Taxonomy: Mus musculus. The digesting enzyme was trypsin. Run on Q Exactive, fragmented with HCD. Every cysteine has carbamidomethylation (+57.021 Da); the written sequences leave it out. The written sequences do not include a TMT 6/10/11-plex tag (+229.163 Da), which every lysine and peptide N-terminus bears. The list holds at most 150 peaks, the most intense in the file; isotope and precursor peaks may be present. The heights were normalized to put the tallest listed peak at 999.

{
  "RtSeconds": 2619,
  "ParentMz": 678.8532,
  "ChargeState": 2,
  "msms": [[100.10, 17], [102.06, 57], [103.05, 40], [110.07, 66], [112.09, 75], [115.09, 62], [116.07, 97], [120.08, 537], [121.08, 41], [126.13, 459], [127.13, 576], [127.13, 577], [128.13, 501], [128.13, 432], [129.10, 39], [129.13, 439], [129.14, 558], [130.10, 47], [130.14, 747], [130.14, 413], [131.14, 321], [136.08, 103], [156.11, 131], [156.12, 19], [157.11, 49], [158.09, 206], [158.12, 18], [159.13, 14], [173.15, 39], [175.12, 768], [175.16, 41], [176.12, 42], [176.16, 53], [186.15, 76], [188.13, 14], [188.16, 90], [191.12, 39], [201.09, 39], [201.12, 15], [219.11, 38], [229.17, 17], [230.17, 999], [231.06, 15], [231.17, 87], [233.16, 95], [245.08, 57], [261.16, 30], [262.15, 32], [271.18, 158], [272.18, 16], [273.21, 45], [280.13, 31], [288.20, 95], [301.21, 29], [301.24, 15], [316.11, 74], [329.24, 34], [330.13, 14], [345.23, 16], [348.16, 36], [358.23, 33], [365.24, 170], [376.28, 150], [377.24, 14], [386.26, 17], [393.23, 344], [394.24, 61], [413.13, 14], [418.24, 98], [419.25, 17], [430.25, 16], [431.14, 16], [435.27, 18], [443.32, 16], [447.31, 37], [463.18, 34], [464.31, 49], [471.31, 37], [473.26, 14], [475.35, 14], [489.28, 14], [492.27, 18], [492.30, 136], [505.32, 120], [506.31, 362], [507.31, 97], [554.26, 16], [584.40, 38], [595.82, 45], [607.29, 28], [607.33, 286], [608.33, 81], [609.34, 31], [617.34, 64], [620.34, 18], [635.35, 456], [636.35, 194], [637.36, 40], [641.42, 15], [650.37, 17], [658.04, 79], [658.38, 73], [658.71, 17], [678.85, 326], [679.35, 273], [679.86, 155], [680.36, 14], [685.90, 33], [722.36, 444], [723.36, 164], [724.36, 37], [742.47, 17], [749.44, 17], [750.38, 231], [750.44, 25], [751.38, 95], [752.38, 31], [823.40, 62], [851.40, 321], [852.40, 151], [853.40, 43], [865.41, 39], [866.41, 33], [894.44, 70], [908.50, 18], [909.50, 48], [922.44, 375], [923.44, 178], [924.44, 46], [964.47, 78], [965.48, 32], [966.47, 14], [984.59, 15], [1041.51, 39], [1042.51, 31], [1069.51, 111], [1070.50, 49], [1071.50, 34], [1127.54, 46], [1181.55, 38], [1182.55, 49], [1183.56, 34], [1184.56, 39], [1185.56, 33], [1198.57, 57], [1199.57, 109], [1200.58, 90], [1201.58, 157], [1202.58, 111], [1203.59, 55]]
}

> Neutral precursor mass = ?
Multiplying (m/z − 1.00728) by 2 gives a neutral mass of 1355.692 Da.

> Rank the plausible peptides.
YVDDEAFIR
Match confidence: 0.99
Runners-up: none close

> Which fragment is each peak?
230.17 tag ion, 175.12 y1, 130.14 reporter, 127.13 reporter, 127.13 reporter, 129.14 reporter, 120.08 immonium F, 128.13 reporter, 126.13 reporter, 635.35 y5, 722.36 b4, 129.13 reporter, 128.13 reporter, 130.14 reporter, 922.44 b6, 506.31 y4, 393.23 b1, 678.85 prec²⁺, 851.40 b5, 131.14 reporter, 607.33 b3, 679.35 prec²⁺ iso1, 750.38 y6, 158.09 y1-NH3, 636.35 y5 iso1, 923.44 b6 iso1, 365.24 a1, 723.36 b4 iso1, 271.18 y2-NH3, 679.86 prec²⁺ iso2, 852.40 b5 iso1, 492.30 b2, 1069.51 b7, 136.08 immonium Y, 418.24 y3-NH3, 507.31 y4 iso1, 233.16 int FI-CO, 751.38 y6 iso1, 288.20 y2, 231.17 tag ion iso1, 608.33 b3 iso1, 964.47 y8, 112.09 immonium R-NH3, 316.11 int DEA, 894.44 a6, 617.34 y5-H2O, 823.40 a5, 394.24 b1 iso1, 245.08 int DE, 102.06 immonium E, 1070.50 b7 iso1, 157.11 y1-H2O, 464.31 a2, 924.44 b6 iso2, 853.40 b5 iso2, 176.12 y1 iso1, 121.08 immonium F iso1, 637.36 y5 iso2, 191.12 int AF-CO, 201.09 int EA, 865.41 y7, 1041.51 a7, 219.11 int AF, 724.36 b4 iso2, 348.16 int EAF, 1071.50 b7 iso2, 463.18 int DEAF, 866.41 y7 iso1, 965.48 y8 iso1, 752.38 y6 iso2, 609.34 b3 iso2, 1042.51 a7 iso1, 261.16 int FI, 435.27 y3, 419.25 y3-NH3 iso1, 272.18 y2-NH3 iso1, 431.14 int DDEA, 231.06 int DD, 489.28 y4-NH3, 330.13 int VDD, 680.36 prec²⁺ iso3